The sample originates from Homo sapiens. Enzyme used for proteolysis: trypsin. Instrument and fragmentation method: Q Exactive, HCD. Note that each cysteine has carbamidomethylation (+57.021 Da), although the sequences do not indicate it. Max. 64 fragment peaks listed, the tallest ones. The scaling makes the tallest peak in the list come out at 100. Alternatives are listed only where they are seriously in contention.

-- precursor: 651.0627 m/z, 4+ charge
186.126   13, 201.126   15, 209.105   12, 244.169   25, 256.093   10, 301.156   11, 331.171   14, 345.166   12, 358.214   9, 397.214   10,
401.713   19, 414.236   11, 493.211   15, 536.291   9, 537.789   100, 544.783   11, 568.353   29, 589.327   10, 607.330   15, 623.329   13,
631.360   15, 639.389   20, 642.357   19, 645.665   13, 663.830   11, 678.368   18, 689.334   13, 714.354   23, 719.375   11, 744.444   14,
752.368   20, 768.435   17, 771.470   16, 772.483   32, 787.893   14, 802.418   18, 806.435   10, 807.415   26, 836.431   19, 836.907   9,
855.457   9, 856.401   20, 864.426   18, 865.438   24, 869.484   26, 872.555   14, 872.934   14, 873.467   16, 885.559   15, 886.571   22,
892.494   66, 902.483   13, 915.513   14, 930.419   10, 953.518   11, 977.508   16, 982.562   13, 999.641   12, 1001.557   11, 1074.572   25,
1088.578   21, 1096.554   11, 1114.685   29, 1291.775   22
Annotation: 714.354 (y11++), 856.401 (y14-NH3++), 787.893 (y12++), 1096.554 (y8), 663.830 (y10++)
Candidates, best first:
- DQHDLTYGPFTTEGHHWYQLR [0.60]
Neutral mass: 2600.222 Da